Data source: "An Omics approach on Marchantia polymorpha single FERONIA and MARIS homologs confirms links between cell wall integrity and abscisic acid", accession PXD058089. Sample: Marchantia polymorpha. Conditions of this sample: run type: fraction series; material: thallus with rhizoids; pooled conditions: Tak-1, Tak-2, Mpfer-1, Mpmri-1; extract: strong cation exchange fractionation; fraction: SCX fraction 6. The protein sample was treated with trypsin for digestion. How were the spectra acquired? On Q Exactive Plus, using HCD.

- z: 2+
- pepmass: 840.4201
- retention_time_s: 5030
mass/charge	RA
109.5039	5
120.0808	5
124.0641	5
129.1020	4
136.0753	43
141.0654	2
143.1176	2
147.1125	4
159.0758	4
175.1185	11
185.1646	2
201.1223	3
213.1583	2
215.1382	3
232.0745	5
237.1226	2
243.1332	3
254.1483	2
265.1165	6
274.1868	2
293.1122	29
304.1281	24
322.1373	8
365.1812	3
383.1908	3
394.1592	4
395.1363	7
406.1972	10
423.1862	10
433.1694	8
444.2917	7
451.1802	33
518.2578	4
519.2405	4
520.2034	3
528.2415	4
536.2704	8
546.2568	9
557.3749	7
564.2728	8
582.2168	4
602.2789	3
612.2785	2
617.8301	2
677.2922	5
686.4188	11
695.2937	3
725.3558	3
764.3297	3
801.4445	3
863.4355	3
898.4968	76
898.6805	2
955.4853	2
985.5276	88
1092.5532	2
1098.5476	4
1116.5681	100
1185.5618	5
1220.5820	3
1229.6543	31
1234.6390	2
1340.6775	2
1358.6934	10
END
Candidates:
  GTYEIMSPDEIGLVR (prob. 99%)
PTMs: none | Chemical formula: C73H118N18O25S | Calculated mass: 1678.8236 Da | Mass error: +1.2 ppm | Explained intensity: 83% | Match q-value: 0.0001 | Taxon: Marchantia polymorpha | Precursor neutral mass: 1678.826 Da
Annotation:
mz,ion
175.1185,y1 +R
274.1868,y2 +V
444.2917,y4 +GL
557.3749,y5 +I
686.4188,y6 +E
801.4445,y7 +D
898.4968,y8 +P
985.5276,y9 +S
1116.5681,y10 +M
1229.6543,y11 +I
1358.6934,y12 +E
159.0758,b2 +GT
322.1373,b3 +Y
451.1802,b4 +E
1098.5476,y10-18
1340.6775,y12-18
141.0654,b2-18
304.1281,b3-18
433.1694,b4-18
546.2568,b5-18
677.2922,b6-18
764.3297,b7-18
423.1862,a4
185.1646,int(LV-28)
213.1583,int(LV)
215.1382,int(EI-28)
237.1226,int(TY-28)
243.1332,int(EI)
265.1165,int(TY)
293.1122,int(YE)
394.1592,int(TYE)
406.1972,int(YEI)
136.0753,immonium Y